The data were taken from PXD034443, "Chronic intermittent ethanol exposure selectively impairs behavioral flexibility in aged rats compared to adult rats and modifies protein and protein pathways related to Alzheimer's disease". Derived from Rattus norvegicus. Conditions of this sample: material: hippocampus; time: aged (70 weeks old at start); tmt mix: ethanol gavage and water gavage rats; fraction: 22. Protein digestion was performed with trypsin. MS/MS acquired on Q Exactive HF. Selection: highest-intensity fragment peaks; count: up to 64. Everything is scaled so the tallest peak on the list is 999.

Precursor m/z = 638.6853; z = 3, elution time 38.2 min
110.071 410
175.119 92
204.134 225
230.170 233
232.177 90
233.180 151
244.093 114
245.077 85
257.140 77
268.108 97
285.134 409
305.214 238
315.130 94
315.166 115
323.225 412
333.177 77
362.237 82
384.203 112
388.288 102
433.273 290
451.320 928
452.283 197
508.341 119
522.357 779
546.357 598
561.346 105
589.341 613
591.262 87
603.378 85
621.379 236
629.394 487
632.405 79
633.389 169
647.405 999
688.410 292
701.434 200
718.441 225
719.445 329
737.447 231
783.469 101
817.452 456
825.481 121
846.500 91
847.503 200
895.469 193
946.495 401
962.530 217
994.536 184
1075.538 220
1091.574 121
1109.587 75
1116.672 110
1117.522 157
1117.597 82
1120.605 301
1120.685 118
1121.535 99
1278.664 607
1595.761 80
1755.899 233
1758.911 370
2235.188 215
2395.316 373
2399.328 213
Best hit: (+304.21)-GALTAQDESSQAK(+304.21)
Certainty: almost certain
Close rivals: nothing close
Chemical formula: C68[13C]14H138N18[15N]4O29
Theoretical neutral mass: 1913.0351 Da
Precursor error: -0.5 ppm
Share of listed intensity explained: 34%
Bonds covered: 9 of 12
Protein: A kinase (PRKA) anchor protein 8-like (Akap8l, A0A9K3Y6N0)
Species: Rattus norvegicus
Neutral mass: 1913.034 Da
Order not shown by the fragments: D7-S9, S10-Q11
Annotated peaks:
110.071 410 unassigned
175.119 92 unassigned
204.134 225 unassigned
230.170 233 unassigned
232.177 90 unassigned
233.180 151 unassigned
244.093 114 unassigned
245.077 85 unassigned
257.140 77 unassigned
268.108 97 unassigned
285.134 409 unassigned
305.214 238 tag ion
315.130 94 internal AQD
315.166 115 unassigned
323.225 412 unassigned
333.177 77 unassigned
362.237 82 b1
384.203 112 unassigned
388.288 102 unassigned
433.273 290 b2
451.320 928 y1
452.283 197 unassigned
508.341 119 unassigned
522.357 779 y2
546.357 598 b3
561.346 105 unassigned
589.341 613 unassigned
591.262 87 unassigned
603.378 85 unassigned
621.379 236 unassigned
629.394 487 b4-H2O
632.405 79 y3-H2O
633.389 169 y3-NH3
647.405 999 b4
688.410 292 unassigned
701.434 200 unassigned
718.441 225 b5
719.445 329 unassigned
737.447 231 y4
783.469 101 unassigned
817.452 456 unassigned
825.481 121 unassigned
846.500 91 b6
847.503 200 unassigned
895.469 193 unassigned
946.495 401 unassigned
962.530 217 unassigned
994.536 184 unassigned
1075.538 220 unassigned
1091.574 121 unassigned
1109.587 75 unassigned
1116.672 110 unassigned
1117.522 157 unassigned
1117.597 82 unassigned
1120.605 301 unassigned
1120.685 118 unassigned
1121.535 99 unassigned
1278.664 607 unassigned
1595.761 80 unassigned
1755.899 233 unassigned
1758.911 370 unassigned
2235.188 215 unassigned
2395.316 373 unassigned
2399.328 213 unassigned